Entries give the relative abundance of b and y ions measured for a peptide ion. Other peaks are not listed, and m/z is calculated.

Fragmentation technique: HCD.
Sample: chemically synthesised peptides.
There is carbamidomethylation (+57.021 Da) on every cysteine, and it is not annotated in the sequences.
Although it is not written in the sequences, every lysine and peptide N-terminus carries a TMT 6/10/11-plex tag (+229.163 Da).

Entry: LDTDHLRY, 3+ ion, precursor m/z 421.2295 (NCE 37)
182.081	9	y1
294.666	27	y4++
338.182	19	y2
343.254	33	b1
352.180	3	y5++
402.704	3	y6++
406.211	3	b5++
451.266	66	y3
458.281	100	b2
460.217	2	y7++
559.329	14	b3
588.325	42	y4
674.356	69	b4
703.352	9	y5
804.400	5	y6
919.427	7	y7

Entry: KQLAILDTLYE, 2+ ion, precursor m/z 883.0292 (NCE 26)
311.124	13	y2
424.208	2	y3
506.850	15	b5++
525.255	1	y4
563.392	15	b6++
587.428	2	b1
620.905	60	b7++
671.429	82	b8++
715.487	1	b2
727.971	100	b9++
753.367	1	y6
809.503	51	b10++
828.571	3	b3
899.608	4	b4
1012.692	6	b5
1125.776	4	b6
1240.803	4	b7
1341.851	3	b8
1454.935	4	b9

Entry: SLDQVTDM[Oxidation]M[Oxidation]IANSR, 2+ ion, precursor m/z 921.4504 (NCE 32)
175.119	12	y1
262.151	6	y2
317.202	24	b1
430.286	18	b2
447.231	12	y4
545.313	100	b3
560.315	6	y5
673.372	24	b4
772.440	29	b5
854.386	12	y7
873.488	12	b6
988.515	53	b7

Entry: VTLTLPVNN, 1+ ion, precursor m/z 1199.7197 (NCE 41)
247.104	11	y2
329.239	71	b1
430.286	100	b2
543.370	79	b3
644.418	69	b4
757.502	8	b5